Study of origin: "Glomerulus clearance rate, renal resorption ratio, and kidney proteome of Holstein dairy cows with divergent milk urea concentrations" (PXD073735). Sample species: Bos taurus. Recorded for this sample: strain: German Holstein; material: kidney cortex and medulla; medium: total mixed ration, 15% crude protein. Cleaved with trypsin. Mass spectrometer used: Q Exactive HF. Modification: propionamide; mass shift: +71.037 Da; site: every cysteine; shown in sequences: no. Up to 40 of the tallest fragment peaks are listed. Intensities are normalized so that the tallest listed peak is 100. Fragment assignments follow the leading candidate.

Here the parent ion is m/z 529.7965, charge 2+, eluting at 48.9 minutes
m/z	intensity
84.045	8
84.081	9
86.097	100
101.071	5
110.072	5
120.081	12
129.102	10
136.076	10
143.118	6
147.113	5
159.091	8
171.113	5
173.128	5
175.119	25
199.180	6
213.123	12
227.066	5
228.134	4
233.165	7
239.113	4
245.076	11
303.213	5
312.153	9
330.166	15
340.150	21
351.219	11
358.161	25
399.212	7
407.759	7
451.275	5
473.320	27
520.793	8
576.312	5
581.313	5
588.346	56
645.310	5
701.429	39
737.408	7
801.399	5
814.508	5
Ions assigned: 175.119 (y1) | 303.213 (y2) | 473.320 (y4) | 588.346 (y5) | 701.429 (y6) | 351.219 (y6++) | 814.508 (y7) | 407.759 (y7++) | 451.275 (y8++) | 245.076 (b2) | 358.161 (b3) | 227.066 (b2-H2O) | 340.150 (b3-H2O) | 330.166 (a3) | 520.793 (p-H2O++) | 143.118 (internal GI-CO) | 171.113 (internal GI) | 84.045 (immonium E-H2O) | 84.081 (immonium K-NH3) | 86.097 (immonium L/I)
Peptide matches:
1) (+27.99)-ESLIDGIKR [favoured, 75%]
2) (+27.99)-ESILDGLKR [outside chance, 10%]
Observed mass: 1057.578 Da